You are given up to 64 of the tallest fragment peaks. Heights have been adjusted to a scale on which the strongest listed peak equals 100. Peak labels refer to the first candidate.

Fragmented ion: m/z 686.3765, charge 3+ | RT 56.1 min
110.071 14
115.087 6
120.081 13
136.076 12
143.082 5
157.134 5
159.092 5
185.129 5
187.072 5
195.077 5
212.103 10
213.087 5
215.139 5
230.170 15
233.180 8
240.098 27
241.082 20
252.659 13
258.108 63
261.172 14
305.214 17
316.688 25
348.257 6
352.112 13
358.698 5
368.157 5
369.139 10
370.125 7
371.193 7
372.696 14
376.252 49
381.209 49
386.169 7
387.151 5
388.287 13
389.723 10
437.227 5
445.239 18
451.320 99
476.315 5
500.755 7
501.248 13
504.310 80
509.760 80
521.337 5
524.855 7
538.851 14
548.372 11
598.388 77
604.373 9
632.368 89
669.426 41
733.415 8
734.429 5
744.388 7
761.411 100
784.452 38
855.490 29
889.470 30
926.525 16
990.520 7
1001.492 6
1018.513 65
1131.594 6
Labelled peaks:
m/z 451.320: y1 +K[TMTpro]
m/z 598.388: y2 +F
m/z 669.426: y3 +A
m/z 784.452: y4 +D
m/z 855.490: y5 +A
m/z 926.525: y6 +A
m/z 376.252: b1 +[TMTpro]-A
m/z 504.310: b2 +Q
m/z 632.368: b3 +Q
m/z 761.411: b4 +E
m/z 889.470: b5 +Q
m/z 1018.513: b6 +E
m/z 1131.594: b7 +L
m/z 744.388: b4-NH3
m/z 1001.492: b6-NH3
m/z 348.257: a1
m/z 476.315: a2
m/z 604.373: a3
m/z 733.415: a4
m/z 990.520: a6
m/z 115.087: int AA-CO
m/z 143.082: int AA
m/z 157.134: int LA-CO
m/z 185.129: int LA
m/z 187.072: int AD
m/z 240.098: int QE-H2O
m/z 258.108: int QE
m/z 368.157: int QQE-H2O
m/z 369.139: int EQE-H2O
m/z 371.193: int QEL
m/z 386.169: int QQE
m/z 387.151: int EQE
m/z 120.081: Imm-F
m/z 305.214: tag ion
Leading candidate: [TMTpro]-AQQEQELAADAFK[TMTpro]
Estimated confidence: secure
Chemical formula: C78[13C]14H147N19[15N]4O29
Monoisotopic mass: 2056.1086 Da
Error: -0.5 ppm
Bond coverage: 12 of 12
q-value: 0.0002
Source protein: Glucosidase 2 subunit beta (PRKCSH, P14314)
Residues: 207-219
Species: Homo sapiens
Stretches of unproven order: none

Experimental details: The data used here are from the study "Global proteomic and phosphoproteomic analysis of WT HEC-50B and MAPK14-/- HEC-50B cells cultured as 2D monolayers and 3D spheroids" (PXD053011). The sample is from Homo sapiens. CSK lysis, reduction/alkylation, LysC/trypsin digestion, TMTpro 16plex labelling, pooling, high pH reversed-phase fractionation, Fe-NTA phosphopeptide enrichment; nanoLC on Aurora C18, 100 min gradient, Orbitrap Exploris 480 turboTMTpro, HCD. Proteolysis: trypsin. Instrument: Orbitrap Exploris 480, HCD.